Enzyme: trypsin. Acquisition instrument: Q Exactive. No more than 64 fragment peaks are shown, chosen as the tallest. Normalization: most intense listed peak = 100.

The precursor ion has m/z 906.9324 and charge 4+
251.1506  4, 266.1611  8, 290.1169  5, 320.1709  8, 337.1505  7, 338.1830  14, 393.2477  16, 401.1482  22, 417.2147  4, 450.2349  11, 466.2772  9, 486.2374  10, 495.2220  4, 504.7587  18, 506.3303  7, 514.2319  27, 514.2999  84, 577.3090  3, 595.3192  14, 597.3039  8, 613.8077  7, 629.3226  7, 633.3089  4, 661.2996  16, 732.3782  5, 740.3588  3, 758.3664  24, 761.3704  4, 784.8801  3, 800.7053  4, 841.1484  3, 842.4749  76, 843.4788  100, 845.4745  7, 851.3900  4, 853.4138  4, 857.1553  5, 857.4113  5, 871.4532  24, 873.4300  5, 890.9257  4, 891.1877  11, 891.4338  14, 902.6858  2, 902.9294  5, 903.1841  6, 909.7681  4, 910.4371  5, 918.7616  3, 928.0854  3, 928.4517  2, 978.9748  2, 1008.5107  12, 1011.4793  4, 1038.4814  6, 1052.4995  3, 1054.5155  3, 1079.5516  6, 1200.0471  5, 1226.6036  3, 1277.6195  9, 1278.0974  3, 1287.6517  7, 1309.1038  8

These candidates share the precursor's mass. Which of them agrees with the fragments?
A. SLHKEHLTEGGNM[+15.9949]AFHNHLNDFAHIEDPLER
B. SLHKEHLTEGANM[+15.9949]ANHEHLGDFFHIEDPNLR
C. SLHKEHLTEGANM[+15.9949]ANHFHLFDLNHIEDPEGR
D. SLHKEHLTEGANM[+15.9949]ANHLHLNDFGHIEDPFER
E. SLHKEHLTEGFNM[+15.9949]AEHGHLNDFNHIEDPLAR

A, peptide SLHKEHLTEGGNM[+15.9949]AFHNHLNDFAHIEDPLER.

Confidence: firm
Peak labels:
y_4+ 514.2999
y_7+ 871.4532
y_6+ 758.3664
y_8++ 504.7587
b_3+ 338.1830
b_5+ 595.3192
y_8+ 1008.5107
b_4+ 466.2772
b_3-H2O+ 320.1709
b_23++ 1309.1038
y_5+ 629.3226
b_7+ 845.4745
y_10++ 613.8077
precursor-NH3++++ iso2 903.1841
y_9+ 1079.5516
b_6+ 732.3782
precursor-NH3++++ iso1 902.9294
b_21++ 1200.0471
y_15++ 910.4371
b_14++ 761.3704
int(HIED) 495.2220
y_14++ 853.4138
precursor-CH4SO++++ 890.9257
y_6-H2O+ 740.3588
b_5-H2O+ 577.3090
y_17++ 1052.4995
y_10+ 1226.6036
b_24+++ 918.7616
y_13++ 784.8801
precursor-NH3++++ 902.6858
y_16++ 978.9748